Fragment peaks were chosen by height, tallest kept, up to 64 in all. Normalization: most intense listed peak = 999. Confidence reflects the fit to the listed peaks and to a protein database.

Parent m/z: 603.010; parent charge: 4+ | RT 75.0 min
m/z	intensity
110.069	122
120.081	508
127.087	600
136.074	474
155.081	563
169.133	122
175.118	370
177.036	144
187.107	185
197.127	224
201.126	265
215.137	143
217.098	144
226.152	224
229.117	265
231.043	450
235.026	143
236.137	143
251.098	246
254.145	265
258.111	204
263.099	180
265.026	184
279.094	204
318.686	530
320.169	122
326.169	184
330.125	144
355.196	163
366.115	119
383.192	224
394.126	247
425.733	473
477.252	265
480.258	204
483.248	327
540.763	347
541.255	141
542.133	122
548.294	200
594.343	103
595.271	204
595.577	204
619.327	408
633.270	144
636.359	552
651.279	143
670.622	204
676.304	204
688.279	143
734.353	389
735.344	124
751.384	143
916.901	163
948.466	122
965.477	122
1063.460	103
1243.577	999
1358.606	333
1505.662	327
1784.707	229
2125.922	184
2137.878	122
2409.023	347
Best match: GPVEIC(+305.07)FDYDDVDAAYRR
Estimated confidence: strong, 85%
Runners-up: something unlisted, very weak, 15%
Modifications: glutathionylation on C6
Molecular formula: C102H149N27O37S2
Explained intensity: 66%
Bonds covered: 12 of 17
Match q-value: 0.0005
Neutral mass: 2408.011 Da
Annotated peaks: 120.08: imm. F, 127.09: a2, 136.07: imm. Y, 155.08: b2, 169.13: PV-CO internal, 175.12: y1, 197.13: PV internal, 226.15: a3, 229.12: VE internal, 236.14: b3-H2O, 254.15: b3, 318.69: y5^2+, 326.17: PVE internal, 355.20: a4, 383.19: b4, 394.13: DYD internal, 425.73: y7^2+, 477.25: y3-NH3, 483.25: y8^2+, 540.76: y9^2+, 548.29: y4-NH3, 619.33: y5-NH3, 636.36: y5, 734.35: y6-NH3, 751.38: y6, 948.47: y8-NH3, 965.48: y8, 1063.46: y9-NH3, 1243.58: y10, 1358.61: y11, 1505.66: y12, 2137.88: y15-H2O, 2409.02: precursor

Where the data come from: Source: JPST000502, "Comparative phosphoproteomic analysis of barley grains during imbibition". The sample: organism: Hordeum vulgare; strain: Golden Promise; material: embryo; extract: phosphopeptide enrichment (HAMMOC, titania). Proteolysis was carried out with trypsin. Which instrument? TripleTOF 5600.